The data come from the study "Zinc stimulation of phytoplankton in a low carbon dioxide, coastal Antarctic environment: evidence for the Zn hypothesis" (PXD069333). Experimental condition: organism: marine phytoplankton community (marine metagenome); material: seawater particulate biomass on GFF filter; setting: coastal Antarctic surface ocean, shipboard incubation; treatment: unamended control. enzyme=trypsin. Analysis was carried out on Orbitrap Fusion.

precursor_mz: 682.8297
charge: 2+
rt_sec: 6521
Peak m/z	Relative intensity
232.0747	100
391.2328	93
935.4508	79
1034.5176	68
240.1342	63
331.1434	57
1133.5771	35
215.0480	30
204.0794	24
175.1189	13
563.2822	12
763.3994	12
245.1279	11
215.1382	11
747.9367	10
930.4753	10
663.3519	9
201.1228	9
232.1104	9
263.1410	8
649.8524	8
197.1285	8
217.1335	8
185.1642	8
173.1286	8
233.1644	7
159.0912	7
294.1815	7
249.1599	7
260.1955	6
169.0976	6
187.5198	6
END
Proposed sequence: AC[+57.0215]VVGDTVGDPFK
Probability correct: 99%
Modifications: carbamidomethylation on C2 | Elemental formula: C59H93N15O20S | Monoisotopic mass: 1363.6442 Da | Explained intensity: 70% | Bond coverage: 7 of 12 | Measured neutral mass: 1363.645 Da
Peak labels: 294.1815 y2 | 391.2328 y3 | 563.2822 y5 | 763.3994 y7 | 935.4508 y9 | 1034.5176 y10 | 1133.5771 y11 | 232.0747 b2 | 331.1434 b3 | 204.0794 a2 | 173.1286 int TV-CO | 201.1228 int TV | 217.1335 int PF-CO | 245.1279 int PF